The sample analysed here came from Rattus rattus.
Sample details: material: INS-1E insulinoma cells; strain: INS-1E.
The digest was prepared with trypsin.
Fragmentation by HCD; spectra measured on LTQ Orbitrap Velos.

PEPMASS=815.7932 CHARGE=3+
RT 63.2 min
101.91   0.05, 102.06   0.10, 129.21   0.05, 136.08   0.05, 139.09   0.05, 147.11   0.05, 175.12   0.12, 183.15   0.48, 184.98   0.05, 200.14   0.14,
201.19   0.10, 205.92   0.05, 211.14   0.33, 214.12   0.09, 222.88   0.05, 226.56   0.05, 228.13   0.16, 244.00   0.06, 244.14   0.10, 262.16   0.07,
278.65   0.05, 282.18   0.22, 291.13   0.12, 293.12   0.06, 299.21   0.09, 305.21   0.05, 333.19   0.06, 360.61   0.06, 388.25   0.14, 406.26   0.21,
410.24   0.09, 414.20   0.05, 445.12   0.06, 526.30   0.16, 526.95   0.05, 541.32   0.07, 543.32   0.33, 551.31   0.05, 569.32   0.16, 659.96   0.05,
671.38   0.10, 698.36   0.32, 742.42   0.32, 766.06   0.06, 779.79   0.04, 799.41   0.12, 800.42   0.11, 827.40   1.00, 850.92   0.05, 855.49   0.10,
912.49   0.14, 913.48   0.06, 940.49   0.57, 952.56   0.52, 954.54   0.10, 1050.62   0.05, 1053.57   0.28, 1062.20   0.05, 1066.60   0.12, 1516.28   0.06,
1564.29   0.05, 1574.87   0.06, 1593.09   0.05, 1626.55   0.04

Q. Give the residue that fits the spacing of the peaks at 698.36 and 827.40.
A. The gap comes to 129.04. The residue that fits is glutamate (E), residue mass 129.04.

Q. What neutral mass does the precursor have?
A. Mass (neutral) 2444.358 Da, computed as (m/z − 1.00728) × 3.

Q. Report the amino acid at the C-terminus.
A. Arginine (R)

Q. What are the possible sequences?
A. (itraq8)-TYEELLVNLNPIAQPLASR
Reliability: 99%
Close rivals: n/a

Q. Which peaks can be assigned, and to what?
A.
102.06 E immonium
136.08 Y immonium
175.12 y1
183.15 internal PI-CO
200.14 internal NL-CO
211.14 internal PI
214.12 internal VN
228.13 internal NL
244.14 y2-H2O
282.18 internal PIA
293.12 internal YE
305.21 tag ion
333.19 y3
406.26 b1
410.24 internal PIAQ
526.30 y5-NH3
541.32 a2
543.32 y5
551.31 b2-H2O
569.32 b2
671.38 y6
698.36 b3
742.42 y7
799.41 a4
800.42 a4 isotope
827.40 b4
855.49 y8
912.49 a5
913.48 a5 isotope
940.49 b5
952.56 y9
1053.57 b6
1066.60 y10

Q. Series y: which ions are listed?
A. y1, y3, y5, y6, y7, y8, y9 and y10.